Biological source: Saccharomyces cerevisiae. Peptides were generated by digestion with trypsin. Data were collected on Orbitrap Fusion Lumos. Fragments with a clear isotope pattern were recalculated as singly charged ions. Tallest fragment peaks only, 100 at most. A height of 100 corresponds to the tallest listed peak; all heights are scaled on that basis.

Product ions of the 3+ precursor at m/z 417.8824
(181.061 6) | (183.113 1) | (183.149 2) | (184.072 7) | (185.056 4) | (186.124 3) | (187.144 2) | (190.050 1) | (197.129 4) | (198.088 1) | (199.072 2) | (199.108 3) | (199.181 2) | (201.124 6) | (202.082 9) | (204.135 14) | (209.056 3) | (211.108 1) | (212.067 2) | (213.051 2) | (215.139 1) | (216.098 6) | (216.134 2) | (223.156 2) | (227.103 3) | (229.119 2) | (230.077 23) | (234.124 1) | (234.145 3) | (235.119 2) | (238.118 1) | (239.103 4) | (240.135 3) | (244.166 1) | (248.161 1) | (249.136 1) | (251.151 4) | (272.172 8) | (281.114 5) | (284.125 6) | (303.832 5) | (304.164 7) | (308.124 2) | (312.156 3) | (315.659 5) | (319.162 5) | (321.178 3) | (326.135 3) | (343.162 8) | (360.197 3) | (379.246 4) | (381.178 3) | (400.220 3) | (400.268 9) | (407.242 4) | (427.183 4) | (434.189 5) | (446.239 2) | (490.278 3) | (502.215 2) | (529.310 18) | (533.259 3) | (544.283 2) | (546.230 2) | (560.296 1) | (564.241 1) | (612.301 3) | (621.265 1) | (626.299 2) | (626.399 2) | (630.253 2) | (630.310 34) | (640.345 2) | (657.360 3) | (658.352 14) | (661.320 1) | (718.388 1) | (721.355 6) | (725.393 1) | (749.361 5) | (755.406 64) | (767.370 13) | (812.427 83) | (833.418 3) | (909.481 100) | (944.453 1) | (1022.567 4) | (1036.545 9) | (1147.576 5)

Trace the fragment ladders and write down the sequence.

The precursor m/z of 417.8824 at charge 3+ translates to a neutral mass of 1250.625 Da.

y ladder, read from the C-terminal end, beginning with water plus a proton (19.018):
y2 272.172: +253.154 = a gap consistent with P + R
y3 400.268: +128.096 = K
y4 529.310: +129.042 = E
y5 658.352: +129.042 = E
y6 755.406: +97.054 = P
y7 812.427: +57.021 = G
y8 909.481: +97.054 = P
y9 1022.567: +113.086 = L/I
Going from the last y ion to the whole peptide (MH+): 229.07 = a gap consistent with D + N

We read the b series from the N-terminus, starting from a proton (1.007):
b2 230.077: +229.070 = a gap consistent with D + N
b3 343.162: +113.085 = L/I

From these steps alone: [229.070 Da]LPGPEEK[253.154 Da]. Any L could be I.

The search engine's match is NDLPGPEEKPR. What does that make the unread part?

- ND: calculated 229.070, observed 229.070
- PR: calculated 253.154, observed 253.154
Whole peptide: calculated 1250.626 Da, measured 1250.625.

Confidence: high
Assigned peaks: 199.108 [internal PE-CO]; 201.124 [internal DL-CO]; 202.082 [a2+]; 212.067 [b2-H2O+]; 213.051 [b2-NH3+]; 227.103 [internal PE]; 229.119 [internal DL]; 230.077 [b2+]; 272.172 [y2+]; 284.125 [internal GPE]; 303.832 [y8+++]; 326.135 [b3-NH3+]; 343.162 [b3+]; 381.178 [internal PGPE]; 400.268 [y3+]; 446.239 [y8-H2O++]; 529.310 [y4+]; 560.296 [y10-H2O++]; 640.345 [y5-H2O+]; 658.352 [y5+]; 755.406 [y6+]; 812.427 [y7+]; 909.481 [y8+]; 1022.567 [y9+]